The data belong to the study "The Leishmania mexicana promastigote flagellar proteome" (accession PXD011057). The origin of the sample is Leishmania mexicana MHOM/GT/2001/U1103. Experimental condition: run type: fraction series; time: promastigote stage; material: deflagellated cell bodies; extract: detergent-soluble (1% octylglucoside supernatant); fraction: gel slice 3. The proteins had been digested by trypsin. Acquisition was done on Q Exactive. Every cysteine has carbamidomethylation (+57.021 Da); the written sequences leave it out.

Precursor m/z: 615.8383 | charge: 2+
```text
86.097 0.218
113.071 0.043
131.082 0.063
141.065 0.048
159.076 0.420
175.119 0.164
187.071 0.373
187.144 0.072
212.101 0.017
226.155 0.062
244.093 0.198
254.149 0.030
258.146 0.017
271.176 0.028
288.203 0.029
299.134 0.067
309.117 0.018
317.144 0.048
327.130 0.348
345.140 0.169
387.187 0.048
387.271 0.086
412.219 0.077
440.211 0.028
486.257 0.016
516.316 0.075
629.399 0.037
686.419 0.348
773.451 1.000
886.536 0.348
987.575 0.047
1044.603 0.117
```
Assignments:
ion	m/z
Imm-L/I	86.097
a2	159.076
y1	175.119
b2	187.071
b3	244.093
internal ISG	258.146
y2-NH3	271.176
y2	288.203
a4	317.144
b4-H2O	327.130
b4	345.140
internal SGLE	387.187
y3	387.271
b5-H2O	440.211
y4	516.316
y5	629.399
y6	686.419
y7	773.451
y8	886.536
y9	987.575
y10	1044.603
First choice: DAGTISGLEVLR
Probability: 99%
Lower-ranked matches: none found
Formula: C52H91N15O19; Calculated mass: 1229.6616 Da; Explained intensity: 89%; Order not shown by the fragments: D1-A2